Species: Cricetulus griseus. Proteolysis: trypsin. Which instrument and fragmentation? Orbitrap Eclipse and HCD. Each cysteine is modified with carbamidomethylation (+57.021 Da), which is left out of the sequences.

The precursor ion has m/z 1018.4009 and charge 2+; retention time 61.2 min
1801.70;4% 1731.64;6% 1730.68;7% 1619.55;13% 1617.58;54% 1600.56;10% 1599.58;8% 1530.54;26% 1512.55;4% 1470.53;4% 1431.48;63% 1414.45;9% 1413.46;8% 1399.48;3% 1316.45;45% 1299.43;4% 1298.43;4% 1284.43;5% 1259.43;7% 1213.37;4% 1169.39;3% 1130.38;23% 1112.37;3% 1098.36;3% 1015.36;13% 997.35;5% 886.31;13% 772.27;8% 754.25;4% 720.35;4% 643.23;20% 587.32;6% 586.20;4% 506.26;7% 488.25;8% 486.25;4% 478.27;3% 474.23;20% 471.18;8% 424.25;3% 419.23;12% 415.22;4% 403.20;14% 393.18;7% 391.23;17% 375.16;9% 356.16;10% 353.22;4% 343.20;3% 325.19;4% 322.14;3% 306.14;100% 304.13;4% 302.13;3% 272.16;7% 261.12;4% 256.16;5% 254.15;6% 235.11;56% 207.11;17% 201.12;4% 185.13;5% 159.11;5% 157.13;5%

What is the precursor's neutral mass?
It comes to 2034.787 Da, via (m/z − 1.00728) × 2.

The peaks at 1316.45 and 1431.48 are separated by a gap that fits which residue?
Difference 115.03, in line with aspartate (D) (residue mass 115.03).

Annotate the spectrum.
157.13: internal-AL-CO | 185.13: internal-AL | 201.12: internal-LS | 207.11: a2 | 235.11: b2 | 254.15: internal-ALS-H2O | 256.16: internal-AAL | 272.16: internal-ALS | 302.13: internal-SVD | 306.14: b3 | 343.20: internal-AALS | 356.16: y3 | 391.23: a4 | 415.22: internal-LSVD | 419.23: b4 | 471.18: y4 | 478.27: a5 | 488.25: b5-H2O | 506.26: b5 | 587.32: b6-H2O | 643.23: y6 | 720.35: b7 | 772.27: y7 | 886.31: y8 | 997.35: y9-H2O | 1015.36: y9 | 1112.37: y10-H2O | 1130.38: y10 | 1259.43: y11 | 1298.43: y12-H2O | 1299.43: y12-NH3 | 1316.45: y12 | 1413.46: y13-H2O | 1414.45: y13-NH3 | 1431.48: y13 | 1530.54: y14 | 1599.58: y15-H2O | 1600.56: y15-NH3 | 1617.58: y15 | 1801.70: y17

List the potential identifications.
YAALSVDGEDENEGDDHAE
Reliability: firm

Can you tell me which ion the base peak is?
You are looking at b3 at m/z 306.14, which corresponds to the first 3 residues (YAA), charge 1+.

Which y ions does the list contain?
y3, y4, y6, y7, y8, y9, y10, y11, y12, y13, y14, y15 and y17.

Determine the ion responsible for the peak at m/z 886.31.
At m/z 886.31: y8, corresponding to the last 8 residues (NEGDDHAE), charge 1+.

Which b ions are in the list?
b2, b3, b4, b5 and b7.